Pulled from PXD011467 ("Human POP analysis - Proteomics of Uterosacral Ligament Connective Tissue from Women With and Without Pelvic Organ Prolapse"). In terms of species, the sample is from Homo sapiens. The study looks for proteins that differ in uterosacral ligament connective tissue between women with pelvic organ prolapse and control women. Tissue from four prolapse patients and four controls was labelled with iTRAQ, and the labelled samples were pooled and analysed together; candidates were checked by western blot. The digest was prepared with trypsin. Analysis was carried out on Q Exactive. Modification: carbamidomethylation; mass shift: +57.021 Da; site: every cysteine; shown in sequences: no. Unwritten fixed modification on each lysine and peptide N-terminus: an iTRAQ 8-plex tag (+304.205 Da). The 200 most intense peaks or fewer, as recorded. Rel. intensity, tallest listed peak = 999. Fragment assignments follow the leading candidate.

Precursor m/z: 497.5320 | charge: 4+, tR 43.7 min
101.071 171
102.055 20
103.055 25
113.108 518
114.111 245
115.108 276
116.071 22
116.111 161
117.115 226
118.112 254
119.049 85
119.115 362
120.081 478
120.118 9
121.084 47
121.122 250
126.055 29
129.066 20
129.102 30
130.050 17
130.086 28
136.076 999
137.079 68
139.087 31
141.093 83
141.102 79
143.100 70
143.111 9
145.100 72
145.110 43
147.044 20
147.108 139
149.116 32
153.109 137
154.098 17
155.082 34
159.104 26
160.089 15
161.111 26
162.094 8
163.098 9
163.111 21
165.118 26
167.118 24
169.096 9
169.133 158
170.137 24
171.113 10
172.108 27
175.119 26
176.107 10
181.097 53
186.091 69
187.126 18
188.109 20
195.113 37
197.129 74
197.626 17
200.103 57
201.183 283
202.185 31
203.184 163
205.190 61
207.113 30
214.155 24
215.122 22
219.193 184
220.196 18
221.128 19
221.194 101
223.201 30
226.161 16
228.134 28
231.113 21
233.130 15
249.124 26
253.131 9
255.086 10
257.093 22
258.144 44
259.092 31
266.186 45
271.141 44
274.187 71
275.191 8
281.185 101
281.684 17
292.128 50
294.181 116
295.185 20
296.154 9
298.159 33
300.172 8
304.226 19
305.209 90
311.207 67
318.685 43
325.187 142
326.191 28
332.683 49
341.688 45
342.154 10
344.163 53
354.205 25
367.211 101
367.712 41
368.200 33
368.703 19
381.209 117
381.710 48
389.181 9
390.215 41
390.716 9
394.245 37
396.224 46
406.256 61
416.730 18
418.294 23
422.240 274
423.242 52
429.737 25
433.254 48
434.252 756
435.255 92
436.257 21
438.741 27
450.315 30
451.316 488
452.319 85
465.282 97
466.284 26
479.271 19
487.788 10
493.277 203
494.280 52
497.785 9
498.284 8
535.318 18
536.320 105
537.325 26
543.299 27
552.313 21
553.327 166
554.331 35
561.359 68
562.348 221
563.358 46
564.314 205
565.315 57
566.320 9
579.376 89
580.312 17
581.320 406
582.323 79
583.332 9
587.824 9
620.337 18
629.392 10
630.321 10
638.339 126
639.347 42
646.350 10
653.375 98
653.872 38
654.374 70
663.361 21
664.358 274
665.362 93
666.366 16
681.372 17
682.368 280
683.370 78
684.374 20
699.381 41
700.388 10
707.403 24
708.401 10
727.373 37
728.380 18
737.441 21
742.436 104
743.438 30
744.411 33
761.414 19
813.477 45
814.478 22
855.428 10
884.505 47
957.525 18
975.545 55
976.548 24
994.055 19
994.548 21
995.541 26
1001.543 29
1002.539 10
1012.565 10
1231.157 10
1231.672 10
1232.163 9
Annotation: y1 at 451.316; y1(2+) at 226.161; y2 at 579.376; y3 at 742.436; y4 at 813.477; y5 at 884.505; y6 at 1012.565; y9(2+) at 653.375; b1 at 434.252; b2 at 581.320; b3 at 682.368; b6 at 975.545; y2-H2O at 561.359; y2-NH3 at 562.348; y6-NH3 at 995.541; b3-H2O at 664.358; b4-H2O at 761.414; b6-H2O at 957.525; a1 at 406.256; a2 at 553.327; precursor-NH3(4+) at 493.277; precursor(2+) at 994.055; int PP-CO at 167.118; int PV-CO at 169.133; int QA-CO at 172.108; int PP at 195.113; int PV at 197.129; int QA at 200.103; int FT-CO at 221.128; int VQ at 228.134; int FT-H2O at 231.113; int FT at 249.124; int QAA at 271.141; int YQ at 292.128; int PPV at 294.181; int PVQ at 325.187; int PVQA at 396.224; int PPVQ at 422.240; int PPVQAA at 564.314; int PVQAAY at 630.321; immonium Q at 101.071; immonium E at 102.055; immonium Y at 136.076; tag ion at 305.209; reporter ion at 113.108; reporter ion at 114.111; reporter ion at 115.108; reporter ion at 116.111; reporter ion at 117.115; reporter ion at 118.112; reporter ion at 119.115; reporter ion at 120.118; reporter ion at 121.122; immonium Y isotope at 137.079; int PV-CO isotope at 170.137; int PPV isotope at 295.185; int PVQ isotope at 326.191; int PPVQ isotope at 423.242; b1 isotope at 435.255; b1 2nd isotope at 436.257; y1 isotope at 452.319; a2 isotope at 554.331; int PPVQAA isotope at 565.315; int PPVQAA 2nd isotope at 566.320; b2 isotope at 582.323; b2 2nd isotope at 583.332; y9(2+) isotope at 653.872; b3-H2O isotope at 665.362; b3-H2O 2nd isotope at 666.366; b3 isotope at 683.370; b3 2nd isotope at 684.374; y3 isotope at 743.438; y4 isotope at 814.478; b6 isotope at 976.548; precursor(2+) isotope at 994.548
First choice: EFTPPVQAAYQK
Estimated probability: 99%
Next best: none close
Mods: only the fixed ones
Elemental formula: C78[13C]14H143N21[15N]2O25
Calculated monoisotopic mass: 1986.1036 Da
Mass error: -2.4 ppm
Share of listed intensity explained: 64%
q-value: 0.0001
Source protein: Hemoglobin subunit beta (HBB, P68871)
Position in protein: 122-133
Protein's organism: Homo sapiens
Precursor neutral mass: 1986.099 Da
Residues whose order the peaks leave open: P4-V6